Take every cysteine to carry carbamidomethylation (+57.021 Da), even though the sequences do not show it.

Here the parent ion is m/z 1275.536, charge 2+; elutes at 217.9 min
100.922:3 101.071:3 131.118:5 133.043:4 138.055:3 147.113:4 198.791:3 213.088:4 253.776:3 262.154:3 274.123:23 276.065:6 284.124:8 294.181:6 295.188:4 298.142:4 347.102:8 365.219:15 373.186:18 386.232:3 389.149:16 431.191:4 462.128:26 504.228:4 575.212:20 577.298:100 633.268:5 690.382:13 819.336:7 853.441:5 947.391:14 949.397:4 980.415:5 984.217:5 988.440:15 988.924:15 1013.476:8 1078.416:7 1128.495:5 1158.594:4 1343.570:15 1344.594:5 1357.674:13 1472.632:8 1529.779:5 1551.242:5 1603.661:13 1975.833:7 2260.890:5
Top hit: ICDADPFQMENTDCYLPDAFK (confidence 0.99)
Elemental formula: C110H160N26O38S3
Monoisotopic mass: 2549.0549 Da
Cleavages seen: 15 of 20
Protein: Adhesion G protein-coupled receptor L2 (ADGRL2, O95490)
Residues: 71-91
Taxon: Homo sapiens
Measured neutral mass: 2549.057 Da
Order not fixed by the main ion series: I1-C2, A4-D5, P6-F7, N11-T12, P17-D18
Peak identities:
m/z 147.113: y_1
m/z 294.181: y_2
m/z 365.219: y_3
m/z 577.298: y_5
m/z 690.382: y_6
m/z 853.441: y_7
m/z 1013.476: y_8
m/z 1128.495: y_9
m/z 1343.570: y_11
m/z 1472.632: y_12
m/z 1603.661: y_13
m/z 1975.833: y_16
m/z 988.440: y_16(2+)
m/z 274.123: b_2
m/z 389.149: b_3
m/z 575.212: b_5
m/z 819.336: b_7
m/z 947.391: b_8
m/z 1078.416: b_9
m/z 213.088: internal DP
m/z 276.065: internal CD
m/z 284.124: internal ADP
m/z 347.102: internal CDA
m/z 373.186: internal PFQ
m/z 431.191: internal ADPF
m/z 462.128: internal CDAD
m/z 504.228: internal PFQM
m/z 633.268: internal PFQME
m/z 101.071: immonium Q
m/z 133.043: immonium C(cam)

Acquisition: Sample organism: Homo sapiens. Sample details: material: cell line; strain: OVISE. The sample was digested using trypsin. Spectra were acquired by HCD fragmentation.